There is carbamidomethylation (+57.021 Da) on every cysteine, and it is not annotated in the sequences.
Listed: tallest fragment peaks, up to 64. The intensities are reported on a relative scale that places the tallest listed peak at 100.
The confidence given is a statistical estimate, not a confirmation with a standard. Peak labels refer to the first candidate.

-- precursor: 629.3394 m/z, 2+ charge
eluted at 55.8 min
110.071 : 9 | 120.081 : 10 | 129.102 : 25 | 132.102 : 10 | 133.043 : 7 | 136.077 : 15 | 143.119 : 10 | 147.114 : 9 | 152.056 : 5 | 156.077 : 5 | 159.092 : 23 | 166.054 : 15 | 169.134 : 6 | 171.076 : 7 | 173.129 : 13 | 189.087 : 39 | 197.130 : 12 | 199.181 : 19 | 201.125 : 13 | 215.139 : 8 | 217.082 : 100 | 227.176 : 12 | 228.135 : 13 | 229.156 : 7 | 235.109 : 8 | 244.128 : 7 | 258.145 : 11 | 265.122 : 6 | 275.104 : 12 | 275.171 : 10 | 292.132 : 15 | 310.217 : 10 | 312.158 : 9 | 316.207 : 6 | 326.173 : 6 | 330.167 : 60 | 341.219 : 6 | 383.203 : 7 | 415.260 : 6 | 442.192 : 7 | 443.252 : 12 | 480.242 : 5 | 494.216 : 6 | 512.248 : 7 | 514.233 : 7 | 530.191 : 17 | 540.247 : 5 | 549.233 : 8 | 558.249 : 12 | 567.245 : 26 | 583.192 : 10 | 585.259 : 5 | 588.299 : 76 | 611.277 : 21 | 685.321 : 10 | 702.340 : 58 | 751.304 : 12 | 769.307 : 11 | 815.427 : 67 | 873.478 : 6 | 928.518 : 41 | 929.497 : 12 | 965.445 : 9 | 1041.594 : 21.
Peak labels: 147.114 -> y1; 275.171 -> y2; 588.299 -> y5; 702.340 -> y6; 815.427 -> y7; 928.518 -> y8; 1041.594 -> y9; 217.082 -> b2; 330.167 -> b3; 443.252 -> b4; 129.102 -> y1-H2O; 258.145 -> y2-NH3; 685.321 -> y6-NH3; 312.158 -> b3-H2O; 189.087 -> a2; 199.181 -> LL-CO internal; 227.176 -> LL internal; 228.135 -> LN internal; 341.219 -> LLN internal; 442.192 -> PSEQ internal
Best hit: SELLLNPSEQK (prob. 99%)
Calculated monoisotopic mass: 1256.6612 Da | Explained intensity: 58% | Source protein: Apolipoprotein B-100 (apobb.2, A0A8M1RMK1) | Taxon: Danio rerio | Observed mass: 1256.664 Da | Residues whose order the peaks leave open: S1-E2, P7-E9

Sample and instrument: The sample material stems from Danio rerio. Sample conditions: material: gut; genotype: wild type. Protease: trypsin. Which instrument and fragmentation? Orbitrap Exploris 480 and HCD.